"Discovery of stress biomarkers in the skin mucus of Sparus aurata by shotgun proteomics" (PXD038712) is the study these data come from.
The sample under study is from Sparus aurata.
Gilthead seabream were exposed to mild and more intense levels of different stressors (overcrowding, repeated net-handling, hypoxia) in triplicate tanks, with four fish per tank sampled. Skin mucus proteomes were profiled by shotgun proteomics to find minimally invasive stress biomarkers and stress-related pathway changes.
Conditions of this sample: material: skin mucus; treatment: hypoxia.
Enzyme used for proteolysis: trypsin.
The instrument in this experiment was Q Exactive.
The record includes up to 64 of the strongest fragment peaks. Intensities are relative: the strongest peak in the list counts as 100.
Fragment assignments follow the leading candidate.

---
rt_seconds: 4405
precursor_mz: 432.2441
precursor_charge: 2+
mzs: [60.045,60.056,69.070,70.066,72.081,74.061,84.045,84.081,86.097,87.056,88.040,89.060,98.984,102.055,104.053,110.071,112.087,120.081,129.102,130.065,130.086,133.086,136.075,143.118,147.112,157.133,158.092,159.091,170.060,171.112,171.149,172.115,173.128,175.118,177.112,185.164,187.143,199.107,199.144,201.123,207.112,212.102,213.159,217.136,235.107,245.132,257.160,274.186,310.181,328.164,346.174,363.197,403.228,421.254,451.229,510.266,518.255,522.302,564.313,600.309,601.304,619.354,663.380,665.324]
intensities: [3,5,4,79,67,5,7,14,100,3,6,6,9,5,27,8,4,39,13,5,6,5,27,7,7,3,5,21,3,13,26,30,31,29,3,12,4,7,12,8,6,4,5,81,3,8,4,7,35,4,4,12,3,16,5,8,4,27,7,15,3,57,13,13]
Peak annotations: y1 +R 175.118, y2 +V 274.186, y3 +F 421.254, y4 +T 522.302, y5 +P 619.354, y5^2+ 310.181, b2 +ML 245.132, y1-NH3 158.092, y2-NH3 257.160, a2 217.136, internal-PT-CO 171.112, internal-PT 199.107, internal-PTF-H2O 328.164, internal-PTF 346.174, Imm-P 70.066, Imm-V 72.081, Imm-T 74.061, Imm-L/I 86.097, Imm-M 104.053, Imm-R-NH3 112.087, Imm-F 120.081
Likeliest peptide: MLPTFVR
Assignment confidence: 98%
Modified residues: none
Formula: C40H66N10O9S
Precursor error: +0.2 ppm
Intensity explained: 61%
Bond coverage: 5 of 6
Stretches of unproven order: M1-L2